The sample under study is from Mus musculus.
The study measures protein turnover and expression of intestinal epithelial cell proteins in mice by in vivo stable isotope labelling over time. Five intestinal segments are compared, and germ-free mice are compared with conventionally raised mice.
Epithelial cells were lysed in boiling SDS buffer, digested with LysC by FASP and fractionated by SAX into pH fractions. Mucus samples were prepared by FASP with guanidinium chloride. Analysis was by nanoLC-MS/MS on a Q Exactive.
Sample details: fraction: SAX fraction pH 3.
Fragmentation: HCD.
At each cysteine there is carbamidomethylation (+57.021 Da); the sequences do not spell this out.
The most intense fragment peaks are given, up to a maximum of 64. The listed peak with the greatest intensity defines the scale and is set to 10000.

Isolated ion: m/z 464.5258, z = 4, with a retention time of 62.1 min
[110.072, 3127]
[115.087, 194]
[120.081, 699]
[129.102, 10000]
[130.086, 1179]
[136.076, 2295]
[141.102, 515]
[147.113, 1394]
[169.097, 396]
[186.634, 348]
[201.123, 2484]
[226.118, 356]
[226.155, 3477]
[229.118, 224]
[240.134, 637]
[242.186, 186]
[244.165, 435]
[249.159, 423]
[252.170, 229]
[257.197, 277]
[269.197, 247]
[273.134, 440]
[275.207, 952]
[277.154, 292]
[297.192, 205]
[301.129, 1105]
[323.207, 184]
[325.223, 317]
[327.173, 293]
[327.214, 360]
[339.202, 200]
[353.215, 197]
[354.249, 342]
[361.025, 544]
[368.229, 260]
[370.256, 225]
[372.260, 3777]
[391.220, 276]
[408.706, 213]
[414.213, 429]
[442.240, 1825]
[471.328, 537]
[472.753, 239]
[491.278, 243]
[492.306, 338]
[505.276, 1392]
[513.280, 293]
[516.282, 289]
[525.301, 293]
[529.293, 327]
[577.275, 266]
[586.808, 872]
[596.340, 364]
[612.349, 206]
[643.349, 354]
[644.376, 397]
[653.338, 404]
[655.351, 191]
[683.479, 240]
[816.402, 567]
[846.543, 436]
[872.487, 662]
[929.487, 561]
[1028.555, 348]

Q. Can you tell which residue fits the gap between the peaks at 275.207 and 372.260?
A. That is a gap of 97.053, so it matches proline (P) (residue mass 97.053).

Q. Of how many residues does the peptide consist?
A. It contains 16 residues.

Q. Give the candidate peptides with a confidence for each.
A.
1) DIKPAALYHYLVVPKK [99%]

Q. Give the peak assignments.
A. [(129.102, "y1-H2O+"), (372.260, "y3+"), (226.155, "int(KP)"), (110.072, "imm H"), (201.123, "a2+"), (136.076, "imm Y"), (147.113, "y1+"), (505.276, "b9++"), (130.086, "y1-NH3+"), (301.129, "int(YH)"), (275.207, "y2+"), (586.808, "b10++"), (872.487, "b8+"), (240.134, "int(PAA)"), (471.328, "y4+"), (141.102, "int(PA-CO)"), (273.134, "int(YH-CO)"), (846.543, "y7+"), (414.213, "int(LYH)"), (249.159, "int(LY-CO)"), (653.338, "int(PAALYH)"), (169.097, "int(PA)"), (596.340, "b6+"), (643.349, "b11++"), (186.634, "y3++"), (354.249, "y3-H2O+"), (492.306, "y8++"), (325.223, "int(VPK)"), (513.280, "int(HYLV)"), (525.301, "b5+"), (277.154, "int(LY)"), (516.282, "int(PAALY)"), (257.197, "y2-H2O+"), (577.275, "int(LYHY)"), (368.229, "int(KPAA)"), (683.479, "y6+"), (229.118, "b2+"), (297.192, "int(KPA)"), (339.202, "b3-H2O+"), (353.215, "int(PAAL)"), (242.186, "int(IK)")]

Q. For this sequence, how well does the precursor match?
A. The m/z should be 464.5265 in theory, so the error is -1.4 ppm.

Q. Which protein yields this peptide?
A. Adenosine 5'-monophosphoramidase HINT3 (Hint3, Q9CPS6), residues 59 to 74.